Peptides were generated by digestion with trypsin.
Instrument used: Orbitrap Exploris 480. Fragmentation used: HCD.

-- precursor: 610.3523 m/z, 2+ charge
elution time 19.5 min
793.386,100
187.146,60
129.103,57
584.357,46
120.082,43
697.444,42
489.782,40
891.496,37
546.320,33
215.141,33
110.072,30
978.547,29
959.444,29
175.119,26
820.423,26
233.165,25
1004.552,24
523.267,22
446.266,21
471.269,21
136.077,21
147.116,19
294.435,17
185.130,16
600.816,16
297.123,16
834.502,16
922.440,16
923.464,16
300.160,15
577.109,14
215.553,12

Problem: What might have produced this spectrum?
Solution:
  GALSGHILAAGPR (99%)

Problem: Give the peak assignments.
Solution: y1+ (175.119); y5+ (471.269); y6+ (584.357); y7+ (697.444); y8+ (834.502); y9++ (446.266); y10+ (978.547); y10++ (489.782); y11++ (546.320); b6+ (523.267); b10+ (891.496); Imm-H (110.072)

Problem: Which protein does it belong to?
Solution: Ribosomal RNA small subunit methyltransferase A (rsmA, A0A4V0YQU4, Solidesulfovibrio carbinolicus), residues 57 to 69.

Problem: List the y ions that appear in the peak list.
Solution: y1, y5, y6, y7, y8, y9, y10 and y11.

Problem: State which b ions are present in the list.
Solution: b6 and b10.